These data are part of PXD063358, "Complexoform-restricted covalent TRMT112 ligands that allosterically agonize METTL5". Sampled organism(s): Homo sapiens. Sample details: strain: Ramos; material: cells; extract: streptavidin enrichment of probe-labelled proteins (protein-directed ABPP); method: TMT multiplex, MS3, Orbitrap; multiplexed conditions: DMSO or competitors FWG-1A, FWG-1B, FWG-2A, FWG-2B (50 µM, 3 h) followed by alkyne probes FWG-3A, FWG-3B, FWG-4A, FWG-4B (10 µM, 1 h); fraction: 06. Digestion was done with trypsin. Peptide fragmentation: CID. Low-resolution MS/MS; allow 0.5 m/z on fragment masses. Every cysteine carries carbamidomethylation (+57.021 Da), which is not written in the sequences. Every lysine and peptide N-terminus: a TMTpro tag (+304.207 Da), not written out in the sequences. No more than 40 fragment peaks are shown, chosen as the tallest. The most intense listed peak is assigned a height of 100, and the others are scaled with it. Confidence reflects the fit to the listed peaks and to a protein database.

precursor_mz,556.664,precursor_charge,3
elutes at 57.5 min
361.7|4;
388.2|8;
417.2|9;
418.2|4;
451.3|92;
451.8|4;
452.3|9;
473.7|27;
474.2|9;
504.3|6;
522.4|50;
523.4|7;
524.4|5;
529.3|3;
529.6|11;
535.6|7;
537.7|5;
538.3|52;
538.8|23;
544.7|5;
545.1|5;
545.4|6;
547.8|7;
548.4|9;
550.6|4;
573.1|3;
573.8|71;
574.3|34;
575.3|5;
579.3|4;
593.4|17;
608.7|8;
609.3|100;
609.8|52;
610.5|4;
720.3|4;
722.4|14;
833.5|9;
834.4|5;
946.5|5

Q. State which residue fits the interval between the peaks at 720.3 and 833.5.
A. The spacing of 113.2 matches leucine or isoleucine (L/I), whose residue mass is 113.1.

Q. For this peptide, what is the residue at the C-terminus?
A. Lysine, written K.

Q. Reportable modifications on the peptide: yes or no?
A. No, there is none to report.

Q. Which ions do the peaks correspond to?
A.
  451.3 y_1 +K
  522.4 y_2 +A
  593.4 y_3 +A
  722.4 y_4 +E
  361.7 y_4++
  720.3 b_5
  833.5 b_6 +L
  417.2 b_6++
  946.5 b_7 +I
  473.7 b_7++
  538.3 b_8++ +E
  573.8 b_9++ +A
  609.3 b_10++ +A
  504.3 y_2-H2O
  529.3 b_8-H2O++
  523.4 y_2 M+1
  834.4 b_6 M+1

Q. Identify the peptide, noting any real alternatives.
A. AESGALIEAAK 99%